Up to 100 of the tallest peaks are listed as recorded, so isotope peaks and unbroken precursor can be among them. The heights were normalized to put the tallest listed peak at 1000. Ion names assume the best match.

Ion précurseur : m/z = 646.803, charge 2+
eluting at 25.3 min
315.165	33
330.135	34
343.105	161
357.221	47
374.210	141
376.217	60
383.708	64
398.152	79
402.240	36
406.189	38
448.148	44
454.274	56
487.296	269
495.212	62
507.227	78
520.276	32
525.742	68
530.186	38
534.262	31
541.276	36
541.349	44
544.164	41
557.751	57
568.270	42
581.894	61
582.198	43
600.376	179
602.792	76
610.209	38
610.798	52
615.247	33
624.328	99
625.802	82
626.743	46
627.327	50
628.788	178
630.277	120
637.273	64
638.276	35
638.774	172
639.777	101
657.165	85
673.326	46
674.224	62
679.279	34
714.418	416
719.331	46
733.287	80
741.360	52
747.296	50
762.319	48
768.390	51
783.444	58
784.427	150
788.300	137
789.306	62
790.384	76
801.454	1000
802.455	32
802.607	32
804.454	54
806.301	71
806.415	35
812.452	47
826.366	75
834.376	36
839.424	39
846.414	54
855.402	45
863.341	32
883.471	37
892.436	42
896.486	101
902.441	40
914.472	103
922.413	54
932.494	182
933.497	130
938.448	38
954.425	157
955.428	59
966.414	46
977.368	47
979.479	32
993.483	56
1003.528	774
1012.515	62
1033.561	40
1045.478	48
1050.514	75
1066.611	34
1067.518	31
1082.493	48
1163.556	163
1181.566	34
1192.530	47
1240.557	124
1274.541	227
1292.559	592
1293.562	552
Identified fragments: 374.210 y3, 487.296 y4, 600.376 y5, 714.418 y6, 801.454 y7, 932.494 y8, 1003.528 y9, 1163.556 y10, 806.301 b7, 783.444 y7-18, 784.427 y7-17, 914.472 y8-18, 343.105 b3-18, 788.300 b7-18, 315.165 internal SNL, 789.306 b7-18 13C, 802.455 y7 13C, 933.497 y8 13C
Top candidate: EC[Carbamidomethyl]AMSNLLAQR - very high, 99%
Modifications: carbamidomethylation on C2
Calculated monoisotopic mass: 1291.6013 Da
Intensity explained: 41%
Bond coverage: 8 of 10
Protein match: RING-type domain-containing protein (PDIGIT_LOCUS10183, A0A9W4UJG4)

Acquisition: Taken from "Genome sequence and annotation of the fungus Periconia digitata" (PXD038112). Sample organism: Periconia digitata. Sample details: strain: Y3 (CNCM I-4278); material: mycelium. Cleaved with trypsin. MS/MS acquired on timsTOF Pro.